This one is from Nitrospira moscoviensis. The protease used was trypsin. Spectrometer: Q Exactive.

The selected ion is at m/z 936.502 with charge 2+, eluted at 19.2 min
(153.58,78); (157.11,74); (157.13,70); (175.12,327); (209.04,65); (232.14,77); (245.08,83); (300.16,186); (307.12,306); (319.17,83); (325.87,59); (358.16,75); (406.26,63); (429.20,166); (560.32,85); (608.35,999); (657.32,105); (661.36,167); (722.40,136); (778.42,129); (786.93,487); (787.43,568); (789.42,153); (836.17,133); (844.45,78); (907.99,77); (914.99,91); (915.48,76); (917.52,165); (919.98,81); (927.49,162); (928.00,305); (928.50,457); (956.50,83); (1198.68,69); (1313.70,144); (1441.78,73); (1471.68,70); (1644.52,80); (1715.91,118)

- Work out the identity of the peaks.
  157.11 y1-H2O | 157.13 a2 | 175.12 y1 | 232.14 y2 | 245.08 internal DE | 300.16 b3 | 319.17 y3 | 358.16 internal DEL | 429.20 b4 | 560.32 y6 | 608.35 y12++ | 657.32 b6 | 661.36 y7 | 722.40 y14++ | 778.42 y15-NH3++ | 786.93 y15++ | 787.43 y15++ M+1 | 789.42 y8 | 844.45 y16++ | 917.52 y9 | 927.49 parent-H2O++ | 928.00 parent-NH3++ | 928.50 parent-NH3++ M+1 | 1198.68 y12-NH3 | 1313.70 y13-NH3

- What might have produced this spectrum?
  LADELDAARKQTGALSGR
Confidence: high, 99%

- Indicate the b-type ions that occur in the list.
  b3, b4 and b6.

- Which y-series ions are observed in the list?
  y1, y2, y3, y6, y7, y8, y9, y12, y14, y15 and y16.